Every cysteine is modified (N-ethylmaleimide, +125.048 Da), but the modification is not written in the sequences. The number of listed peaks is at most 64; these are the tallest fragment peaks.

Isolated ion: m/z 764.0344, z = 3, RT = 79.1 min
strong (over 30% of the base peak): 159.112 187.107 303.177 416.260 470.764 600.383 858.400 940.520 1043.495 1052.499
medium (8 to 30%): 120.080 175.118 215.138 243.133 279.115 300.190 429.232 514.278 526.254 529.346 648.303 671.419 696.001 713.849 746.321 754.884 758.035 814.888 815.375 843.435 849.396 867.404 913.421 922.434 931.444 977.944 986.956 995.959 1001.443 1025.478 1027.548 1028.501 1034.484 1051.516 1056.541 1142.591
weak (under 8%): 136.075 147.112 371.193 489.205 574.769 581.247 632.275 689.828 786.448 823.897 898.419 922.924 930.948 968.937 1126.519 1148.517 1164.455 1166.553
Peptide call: SVLEQSGYLFDSPGDAALIQR with an aluminium ion in place of three protons (+23.958 Da); the site is not settled, 90%
Source protein: BY PROTMAP: gi|472583685|gb|EMS21309.1| glutamyl-trna synthetase [Rhodosporidium toruloides NP11] gi|647403271|emb|CDR49413.1| RHTO0S26e01222g1_1 [Rhodosporidium toruloides] (FGENESH: predicted gene_4.176, A0A0K3C9V1)
Protein positions: 130-150
Protein's organism: Rhodotorula toruloides
Neutral mass: 2289.081 Da
Fragment annotation:
m/z 120.080: F immonium
m/z 136.075: Y immonium
m/z 159.112: a2+
m/z 175.118: y1+
m/z 187.107: b2+
m/z 215.138: int LE-CO
m/z 243.133: int LE
m/z 300.190: b3+
m/z 303.177: y2+
m/z 371.193: int LEQ
m/z 416.260: y3+
m/z 429.232: b4+
m/z 470.764: y9++
m/z 514.278: y10++
m/z 529.346: y4+
m/z 574.769: y11-H2O++
m/z 600.383: y5+
m/z 648.303: y12-H2O++
m/z 671.419: y6+
m/z 713.849: y13++
m/z 758.035: precursor-H2O+++
m/z 786.448: y7+
m/z 814.888: y15-H2O++
m/z 815.375: y15-NH3++
m/z 823.897: y15++
m/z 858.400: y16-H2O++
m/z 867.404: y16++
m/z 922.434: y17-H2O++
m/z 922.924: y17-NH3++
m/z 931.444: y17++
m/z 940.520: y9+
m/z 986.956: y18-H2O++
m/z 995.959: y18++
m/z 1027.548: y10+
m/z 1043.495: y19-H2O++
m/z 1052.499: y19++
m/z 1148.517: y11-H2O+
m/z 1166.553: y11+

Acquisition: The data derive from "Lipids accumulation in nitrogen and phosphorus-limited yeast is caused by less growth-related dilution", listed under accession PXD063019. The study covers Yarrowia lipolytica and Rhodotorula toruloides. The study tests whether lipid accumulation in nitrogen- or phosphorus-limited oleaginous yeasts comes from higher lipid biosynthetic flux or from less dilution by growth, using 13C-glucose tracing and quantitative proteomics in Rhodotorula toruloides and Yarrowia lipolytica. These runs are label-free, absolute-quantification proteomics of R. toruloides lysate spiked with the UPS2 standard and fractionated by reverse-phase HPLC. Sample conditions: strain: IFO0880; material: cells; method: label-free data-dependent acquisition, Orbitrap Fusion Lumos. The protease used was trypsin. Peptides were fragmented with HCD.